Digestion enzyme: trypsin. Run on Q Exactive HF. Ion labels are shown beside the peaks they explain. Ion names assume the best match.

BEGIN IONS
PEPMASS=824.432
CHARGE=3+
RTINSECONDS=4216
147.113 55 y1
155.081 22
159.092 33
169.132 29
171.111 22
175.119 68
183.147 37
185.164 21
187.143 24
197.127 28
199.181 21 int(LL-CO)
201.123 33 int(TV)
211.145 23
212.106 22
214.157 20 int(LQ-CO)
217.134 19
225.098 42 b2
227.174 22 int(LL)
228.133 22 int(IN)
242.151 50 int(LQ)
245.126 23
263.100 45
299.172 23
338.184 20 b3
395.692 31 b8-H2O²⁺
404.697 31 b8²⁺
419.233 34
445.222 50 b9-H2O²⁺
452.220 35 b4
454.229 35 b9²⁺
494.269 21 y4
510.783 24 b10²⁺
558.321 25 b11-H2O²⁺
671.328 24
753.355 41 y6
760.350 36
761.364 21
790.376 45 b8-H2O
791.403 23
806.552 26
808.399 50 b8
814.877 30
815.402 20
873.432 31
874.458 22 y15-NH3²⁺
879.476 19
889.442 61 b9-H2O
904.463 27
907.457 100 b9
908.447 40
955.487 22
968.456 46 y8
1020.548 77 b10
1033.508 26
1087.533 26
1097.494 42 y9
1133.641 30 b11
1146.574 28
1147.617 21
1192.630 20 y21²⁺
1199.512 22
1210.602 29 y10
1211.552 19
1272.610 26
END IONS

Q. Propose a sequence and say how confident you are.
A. SHINPTGTVLLQLENTMQM(ox)SLK (prob. 0.85) / SHINPTGTVLLQLENTM(ox)QMSLK (prob. 0.05)
The peaks do not settle the modification site.

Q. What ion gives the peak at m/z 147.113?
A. Peak at m/z 147.113, assigned y1: the last residue (K), charge 1+.